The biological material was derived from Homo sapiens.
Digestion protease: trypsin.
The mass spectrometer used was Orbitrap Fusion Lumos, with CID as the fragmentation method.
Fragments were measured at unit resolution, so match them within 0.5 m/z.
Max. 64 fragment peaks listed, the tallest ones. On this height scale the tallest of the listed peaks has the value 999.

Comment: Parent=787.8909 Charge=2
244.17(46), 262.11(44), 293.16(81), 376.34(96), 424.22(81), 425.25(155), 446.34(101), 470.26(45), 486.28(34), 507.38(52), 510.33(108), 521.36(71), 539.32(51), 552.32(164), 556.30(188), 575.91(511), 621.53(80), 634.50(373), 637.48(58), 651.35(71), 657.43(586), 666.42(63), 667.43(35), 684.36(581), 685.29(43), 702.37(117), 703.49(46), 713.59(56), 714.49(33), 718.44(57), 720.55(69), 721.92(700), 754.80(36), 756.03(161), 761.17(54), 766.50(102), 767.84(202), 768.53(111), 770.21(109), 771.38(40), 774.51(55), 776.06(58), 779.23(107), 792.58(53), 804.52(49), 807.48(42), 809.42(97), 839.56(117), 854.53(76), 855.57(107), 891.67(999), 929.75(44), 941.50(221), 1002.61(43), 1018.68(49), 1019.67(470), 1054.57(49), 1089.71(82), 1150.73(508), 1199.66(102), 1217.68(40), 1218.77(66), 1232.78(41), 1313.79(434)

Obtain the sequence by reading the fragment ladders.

With m/z 787.8909 and charge 2+, the precursor has a neutral mass of 1573.767 Da.

y ions: C-terminus first, starting mass water plus a proton (19.018):
y2 262.11: +243.09 = tentatively D + Q, or E + N, or G + W, or R + S, order unknown
y3 425.25: +163.14 = Y
y4 556.30: +131.05 = M
y5 684.36: +128.06 = Q
y7 854.53: +170.17 = tentatively A + V, or G + L/I, order unknown
y8 941.50: +86.97 = S
y9 1054.57: +113.07 = L/I
y10 1217.68: +163.11 = Y
From the last y ion to the whole peptide (MH+): 357.09 = Q with the terminal +229.16

In the b series, reading runs from the N-terminus and begins at a proton (1.007):
b2 521.36: +520.35 = tentatively C(+57.02) + M, or Q + Y, after taking off the terminal +229.16, order unknown
b3 634.50: +113.14 = L/I
b5 792.58: +158.08 = tentatively A + S, or G + T, order unknown
b6 891.67: +99.09 = V
b7 1019.67: +128.00 = Q
b8 1150.73: +131.06 = M
b9 1313.79: +163.06 = Y
MH+ minus water minus the last b ion: 242.97 = tentatively D + Q, or E + N, or G + W, or R + S, order unknown

Joining the ladders at b 792.58 and y 854.53: 71.33 = A

That gives (+229.16)-QYLSAVQMY[gap 243.09]; these steps do not settle the rest. L = Leu or Ile.

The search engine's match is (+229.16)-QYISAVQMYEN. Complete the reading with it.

Gap 243.09 -> EN (243.086)
Calculated mass 1573.765 Da; observed 1573.767 Da.

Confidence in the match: confident
Peak annotations:
y2 +EN: 262.11
y3 +Y: 425.25
y4 +M: 556.30
y5 +Q: 684.36
y7 +AV: 854.53
y8 +S: 941.50
y9 +I: 1054.57
y10 +Y: 1217.68
b2 +(+229.16)-QY: 521.36
b3 +I: 634.50
b5 +SA: 792.58
b6 +V: 891.67
b7 +Q: 1019.67
b8 +M: 1150.73
b9 +Y: 1313.79
y2-18: 244.17
y4-17: 539.32
y5-18: 666.42
y10-18: 1199.66
b5-18: 774.51
b7-17: 1002.61
p-18(2+): 779.23
y5 iso1: 685.29